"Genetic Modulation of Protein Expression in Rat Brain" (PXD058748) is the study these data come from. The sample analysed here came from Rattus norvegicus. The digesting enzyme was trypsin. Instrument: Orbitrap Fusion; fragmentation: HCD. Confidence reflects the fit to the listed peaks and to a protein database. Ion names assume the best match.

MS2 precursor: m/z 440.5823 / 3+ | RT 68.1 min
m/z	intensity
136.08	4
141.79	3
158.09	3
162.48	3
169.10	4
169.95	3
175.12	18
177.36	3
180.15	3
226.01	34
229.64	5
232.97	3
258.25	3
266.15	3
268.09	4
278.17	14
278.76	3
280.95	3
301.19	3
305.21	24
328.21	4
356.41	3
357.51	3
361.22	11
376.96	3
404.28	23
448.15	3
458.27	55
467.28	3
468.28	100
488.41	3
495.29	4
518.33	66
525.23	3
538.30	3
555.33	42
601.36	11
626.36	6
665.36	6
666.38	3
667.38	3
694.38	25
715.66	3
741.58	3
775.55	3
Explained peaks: Imm-Y 136.08, y1-NH3 158.09, int(AP) 169.10, y1 175.12, y4++ 229.64, int(APP) 266.15, y5++ 278.17, intact tag 305.21, y3 361.22, y4 458.27, b1 468.28, y5-NH3 538.30, y5 555.33, y6 626.36, a3 666.38, b3 694.38
Peptide: (tmtpro)-YPEAPPSVR
Match confidence: 99%
Elemental formula: C54[13C]7H95N13[15N]2O17; Calculated monoisotopic mass: 1318.7206 Da; Error: +3.4 ppm; Intensity explained: 59%; Cleavages seen: 6 of 8; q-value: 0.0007; Measured neutral mass: 1318.725 Da; Order not fixed by the main ion series: P2-E3, S7-V8